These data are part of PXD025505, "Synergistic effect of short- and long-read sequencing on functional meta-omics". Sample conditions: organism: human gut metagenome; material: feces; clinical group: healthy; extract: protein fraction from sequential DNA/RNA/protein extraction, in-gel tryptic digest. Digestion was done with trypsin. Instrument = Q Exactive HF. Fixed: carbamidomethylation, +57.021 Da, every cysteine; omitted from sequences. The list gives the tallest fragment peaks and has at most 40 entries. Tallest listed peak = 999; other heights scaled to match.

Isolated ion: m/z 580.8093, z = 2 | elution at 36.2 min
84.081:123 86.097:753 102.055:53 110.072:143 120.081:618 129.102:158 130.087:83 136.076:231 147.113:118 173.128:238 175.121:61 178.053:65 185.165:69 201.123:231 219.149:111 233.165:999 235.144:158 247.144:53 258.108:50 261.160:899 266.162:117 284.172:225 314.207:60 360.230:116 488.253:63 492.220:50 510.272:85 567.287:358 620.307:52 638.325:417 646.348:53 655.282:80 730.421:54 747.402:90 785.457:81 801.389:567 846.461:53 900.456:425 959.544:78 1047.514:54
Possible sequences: {"LFVYAGPEHK": "very strong"}
Intensity explained: 80%
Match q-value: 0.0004
Observed mass: 1159.604 Da
Order taken from the database: L1-F2, P7-E8
What each peak is: a2+ (233.165), b2+ (261.160), L/I immonium (86.097), F immonium (120.081), y7+ (801.389), y8+ (900.456), y6+ (638.325), y5+ (567.287), Y immonium (136.076), y2+ (284.172), y1-H2O+ (129.102), H immonium (110.072), K-NH3 immonium (84.081), y1+ (147.113), y2-H2O+ (266.162), b3+ (360.230), int(FV-CO) (219.149), y4+ (510.272), y1-NH3+ (130.087), E immonium (102.055), int(FV) (247.144)